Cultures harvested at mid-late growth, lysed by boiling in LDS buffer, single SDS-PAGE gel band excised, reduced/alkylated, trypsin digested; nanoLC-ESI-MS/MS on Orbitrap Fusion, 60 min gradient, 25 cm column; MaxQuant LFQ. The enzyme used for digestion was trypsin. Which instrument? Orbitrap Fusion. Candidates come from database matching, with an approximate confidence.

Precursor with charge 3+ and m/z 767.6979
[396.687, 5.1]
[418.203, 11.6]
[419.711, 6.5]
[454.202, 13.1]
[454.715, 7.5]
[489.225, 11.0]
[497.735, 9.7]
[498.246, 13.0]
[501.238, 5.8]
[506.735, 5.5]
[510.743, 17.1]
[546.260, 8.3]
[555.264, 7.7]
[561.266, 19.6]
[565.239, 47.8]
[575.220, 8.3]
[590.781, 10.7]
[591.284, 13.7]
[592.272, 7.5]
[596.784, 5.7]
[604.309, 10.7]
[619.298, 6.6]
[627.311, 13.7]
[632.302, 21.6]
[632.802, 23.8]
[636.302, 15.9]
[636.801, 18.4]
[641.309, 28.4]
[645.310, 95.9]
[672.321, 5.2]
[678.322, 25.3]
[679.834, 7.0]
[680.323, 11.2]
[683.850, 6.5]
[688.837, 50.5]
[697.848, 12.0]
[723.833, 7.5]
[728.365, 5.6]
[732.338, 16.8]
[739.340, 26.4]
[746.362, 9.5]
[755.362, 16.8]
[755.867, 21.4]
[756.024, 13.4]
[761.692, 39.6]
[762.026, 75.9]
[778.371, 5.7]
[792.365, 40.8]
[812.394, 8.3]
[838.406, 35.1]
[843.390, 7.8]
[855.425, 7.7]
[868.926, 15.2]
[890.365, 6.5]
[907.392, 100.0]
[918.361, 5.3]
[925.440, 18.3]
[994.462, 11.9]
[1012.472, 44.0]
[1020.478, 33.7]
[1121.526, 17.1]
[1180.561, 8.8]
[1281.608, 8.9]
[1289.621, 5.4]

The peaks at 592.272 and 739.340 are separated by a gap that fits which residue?
The step is 147.068; phenylalanine (F) has residue mass 147.068 and matches it.

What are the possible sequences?
1. AYKDNFVSSPATIDNIM(ox)NER | firm

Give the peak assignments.
418.203 y3, 565.239 y4, 678.322 y5, 792.365 y6, 396.687 y6(2+), 907.392 y7, 454.202 y7(2+), 1020.478 y8, 510.743 y8(2+), 1121.526 y9, 561.266 y9(2+), 596.784 y10(2+), 1289.621 y11, 645.310 y11(2+), 732.338 y13(2+), 592.272 b5, 739.340 b6, 838.406 b7, 419.711 b7(2+), 925.440 b8, 1012.472 b9, 506.735 b9(2+), 555.264 b10(2+), 1180.561 b11, 590.781 b11(2+), 1281.608 b12, 641.309 b12(2+), 697.848 b13(2+), 755.362 b14(2+), 812.394 b15(2+), 868.926 b16(2+), 501.238 y4-CH4SO, 728.365 y6-CH4SO, 843.390 y7-CH4SO, 890.365 y7-NH3, 636.302 y11-H2O(2+), 636.801 y11-NH3(2+), 723.833 y13-NH3(2+), 454.715 b8-NH3(2+), 994.462 b9-H2O, 497.735 b9-H2O(2+), 546.260 b10-H2O(2+), 632.302 b12-H2O(2+), 632.802 b12-NH3(2+), 746.362 b14-H2O(2+), 761.692 parent-H2O(3+), 762.026 parent-NH3(3+), 591.284 b11(2+) 13C, 755.867 b14(2+) 13C